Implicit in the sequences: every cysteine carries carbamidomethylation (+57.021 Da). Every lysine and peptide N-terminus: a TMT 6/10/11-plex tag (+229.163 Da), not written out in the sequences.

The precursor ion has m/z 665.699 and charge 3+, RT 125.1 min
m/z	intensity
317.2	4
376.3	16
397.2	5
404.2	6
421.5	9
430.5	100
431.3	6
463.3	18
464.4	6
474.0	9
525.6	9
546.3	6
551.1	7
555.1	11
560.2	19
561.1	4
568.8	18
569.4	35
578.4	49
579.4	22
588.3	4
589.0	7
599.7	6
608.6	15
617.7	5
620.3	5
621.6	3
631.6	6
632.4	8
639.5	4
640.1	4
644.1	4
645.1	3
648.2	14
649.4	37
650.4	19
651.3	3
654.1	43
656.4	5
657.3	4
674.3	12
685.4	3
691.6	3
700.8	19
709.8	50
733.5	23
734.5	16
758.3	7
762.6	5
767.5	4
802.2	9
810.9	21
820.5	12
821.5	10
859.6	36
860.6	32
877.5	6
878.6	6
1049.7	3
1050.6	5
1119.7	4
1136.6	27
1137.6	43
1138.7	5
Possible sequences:
1. IYNISGN[+0.9840]GSPLADSK [90%]
Mods: deamidation on N7
Elemental formula: C82[13C]8H145N19[15N]2O29
Share of listed intensity explained: 59%
Backbone bonds with an ion: 11 of 14
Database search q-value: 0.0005
Annotated peaks:
317.2	4	n/a
376.3	16	y1
397.2	5	n/a
404.2	6	n/a
421.5	9	n/a
430.5	100	y6(2+)
431.3	6	n/a
463.3	18	y2
464.4	6	y2 M+1
474.0	9	y7(2+)
525.6	9	b8(2+)
546.3	6	n/a
551.1	7	n/a
555.1	11	n/a
560.2	19	y9(2+) or b9-H2O(2+)
561.1	4	n/a
568.8	18	b9(2+)
569.4	35	n/a
578.4	49	y3
579.4	22	y3 M+1
588.3	4	y10(2+)
589.0	7	n/a
599.7	6	n/a
608.6	15	b10-H2O(2+)
617.7	5	n/a
620.3	5	b3
621.6	3	n/a
631.6	6	n/a
632.4	8	n/a
639.5	4	n/a
640.1	4	n/a
644.1	4	n/a
645.1	3	n/a
648.2	14	n/a
649.4	37	y4
650.4	19	y4 M+1
651.3	3	n/a
654.1	43	n/a
656.4	5	n/a
657.3	4	n/a
674.3	12	b11(2+)
685.4	3	n/a
691.6	3	n/a
700.8	19	n/a
709.8	50	b12(2+)
733.5	23	b4
734.5	16	n/a
758.3	7	n/a
762.6	5	y5
767.5	4	n/a
802.2	9	n/a
810.9	21	b14(2+)
820.5	12	b5
821.5	10	n/a
859.6	36	y6
860.6	32	n/a
877.5	6	b6
878.6	6	n/a
1049.7	3	b8
1050.6	5	n/a
1119.7	4	n/a
1136.6	27	b9
1137.6	43	n/a
1138.7	5	n/a

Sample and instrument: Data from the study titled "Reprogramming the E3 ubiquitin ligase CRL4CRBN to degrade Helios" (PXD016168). Source species: Homo sapiens. Conditions of this sample: run type: fraction series; strain: Jurkat; material: cells; health: T-cell acute lymphoblastic leukemia cell line; time: 4 hours; tmt channels: vehicle (DMSO) x3, ALV1 1 µM, ALV2 1 µM; fraction: 13. Proteins were subjected to digestion with trypsin. Fragmentation: CID; instrument: Orbitrap Fusion Lumos. Low-resolution MS/MS; allow 0.5 m/z on fragment masses.